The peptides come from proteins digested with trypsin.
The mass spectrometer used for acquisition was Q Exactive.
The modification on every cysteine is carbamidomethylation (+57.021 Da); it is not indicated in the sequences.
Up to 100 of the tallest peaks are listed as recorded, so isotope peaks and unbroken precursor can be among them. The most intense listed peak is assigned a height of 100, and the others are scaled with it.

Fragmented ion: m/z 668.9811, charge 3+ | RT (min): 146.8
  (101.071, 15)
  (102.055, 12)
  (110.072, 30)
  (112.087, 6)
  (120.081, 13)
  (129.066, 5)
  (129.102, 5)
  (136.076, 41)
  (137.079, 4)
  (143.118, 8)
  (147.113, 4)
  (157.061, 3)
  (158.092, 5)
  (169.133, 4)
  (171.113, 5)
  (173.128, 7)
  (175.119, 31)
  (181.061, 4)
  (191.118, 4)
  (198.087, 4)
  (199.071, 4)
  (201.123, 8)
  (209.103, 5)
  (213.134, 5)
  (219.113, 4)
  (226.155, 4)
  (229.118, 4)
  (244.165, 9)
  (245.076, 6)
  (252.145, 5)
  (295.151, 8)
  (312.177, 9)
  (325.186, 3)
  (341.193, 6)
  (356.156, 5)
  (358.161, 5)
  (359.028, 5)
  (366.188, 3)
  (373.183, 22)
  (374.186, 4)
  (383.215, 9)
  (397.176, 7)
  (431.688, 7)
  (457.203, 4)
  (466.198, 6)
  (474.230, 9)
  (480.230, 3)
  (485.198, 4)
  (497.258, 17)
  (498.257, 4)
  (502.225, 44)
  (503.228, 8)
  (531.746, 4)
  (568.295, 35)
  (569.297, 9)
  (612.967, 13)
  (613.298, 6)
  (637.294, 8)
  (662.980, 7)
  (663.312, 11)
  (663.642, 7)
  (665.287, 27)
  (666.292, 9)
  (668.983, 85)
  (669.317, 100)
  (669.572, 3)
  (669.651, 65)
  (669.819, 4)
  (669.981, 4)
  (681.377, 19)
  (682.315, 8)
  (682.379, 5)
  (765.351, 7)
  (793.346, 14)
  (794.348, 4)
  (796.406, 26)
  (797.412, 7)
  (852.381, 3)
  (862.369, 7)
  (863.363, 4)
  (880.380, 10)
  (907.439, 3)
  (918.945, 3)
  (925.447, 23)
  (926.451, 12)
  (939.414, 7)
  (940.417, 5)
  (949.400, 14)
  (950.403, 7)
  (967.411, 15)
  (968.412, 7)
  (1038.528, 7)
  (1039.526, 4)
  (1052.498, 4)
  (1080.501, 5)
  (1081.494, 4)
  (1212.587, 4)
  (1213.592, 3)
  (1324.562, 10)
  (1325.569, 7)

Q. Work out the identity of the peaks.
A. y1 (175.119), y2 (312.177), y3 (383.215), y4 (497.258), y5 (568.295), y6 (681.377), y6 2+ (341.193), y7 (796.406), y8 (925.447), y9 (1038.528), y11 (1212.587), b3 (373.183), b4 (502.225), b5 (665.287), b6 (793.346), b6 2+ (397.176), b7 (880.380), b8 (967.411), b9 (1080.501), b11 (1324.562), y1-NH3 (158.092), y2-NH3 (295.151), y3-NH3 (366.188), y4-NH3 (480.230), y8-H2O (907.439), b3-NH3 (356.156), b4-NH3 (485.198), b7-H2O (862.369), b7-H2O 2+ (431.688), b8-H2O (949.400), b9-H2O 2+ (531.746), a4 (474.230), a5 (637.294), a6 (765.351), a7 (852.381), a8 (939.414), a9 (1052.498), precursor-H2O 3+ (662.980), precursor-NH3 3+ (663.312), precursor 3+ (668.983), int. SL-CO (173.128), int. SL (201.123), int. AH (209.103), int. DL (229.118), int. DE (245.076), int. LED (358.161), imm(Q) (101.071), imm(E) (102.055), imm(H) (110.072), imm(R-NH3) (112.087), imm(Y) (136.076), imm(Y) iso1 (137.079), b3 iso1 (374.186), y4 iso1 (498.257), b4 iso1 (503.228), y5 iso1 (569.297), precursor-NH3 3+ iso1 (663.642), b5 iso1 (666.292), precursor 3+ iso1 (669.317), precursor 3+ iso2 (669.651), precursor 3+ iso3 (669.981), y6 iso1 (682.379), b6 iso1 (794.348), y7 iso1 (797.412), y8 iso1 (926.451), a8 iso1 (940.417), b8-H2O iso1 (950.403), b8 iso1 (968.412), y9 iso1 (1039.526), y11 iso1 (1213.592), b11 iso1 (1325.569)

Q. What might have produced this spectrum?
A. RTDEYQSSLEDLANAHR
Certainty: 99%

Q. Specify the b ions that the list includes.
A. b3, b4, b5, b6, b7, b8, b9 and b11.

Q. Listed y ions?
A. y1, y2, y3, y4, y5, y6, y7, y8, y9 and y11.